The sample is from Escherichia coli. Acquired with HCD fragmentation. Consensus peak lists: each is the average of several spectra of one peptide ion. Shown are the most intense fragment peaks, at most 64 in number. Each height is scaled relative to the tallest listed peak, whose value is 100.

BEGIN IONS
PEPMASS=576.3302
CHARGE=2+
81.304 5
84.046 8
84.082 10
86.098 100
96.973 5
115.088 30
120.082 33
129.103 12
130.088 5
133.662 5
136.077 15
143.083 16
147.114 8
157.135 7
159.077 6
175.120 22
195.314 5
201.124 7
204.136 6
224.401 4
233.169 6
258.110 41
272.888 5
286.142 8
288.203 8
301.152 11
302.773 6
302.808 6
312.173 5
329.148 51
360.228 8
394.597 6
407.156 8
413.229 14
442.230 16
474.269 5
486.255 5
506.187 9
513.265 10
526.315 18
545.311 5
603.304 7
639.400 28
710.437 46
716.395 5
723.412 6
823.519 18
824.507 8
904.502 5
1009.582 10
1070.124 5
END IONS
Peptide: [Carbamyl]-VDALALITHR, 0.99
Modifications: carbamylation on the N-terminus; Share of listed intensity explained: 62%; Bond coverage: 8 of 9; Protein match: Elongation factor 4 (lepA, P60785); Residues: 492-501; Protein's organism: Escherichia coli; Stretches of unproven order: T8-H9
Ions assigned: 86.098 is immonium L/I | 115.088 is a1 | 143.083 is b1 | 175.120 is y1 | 258.110 is b2 | 301.152 is a3 | 329.148 is b3 | 413.229 is y3 | 442.230 is b4 | 513.265 is b5 | 526.315 is y4 | 639.400 is y5 | 710.437 is y6 | 823.519 is y7 | 1009.582 is y9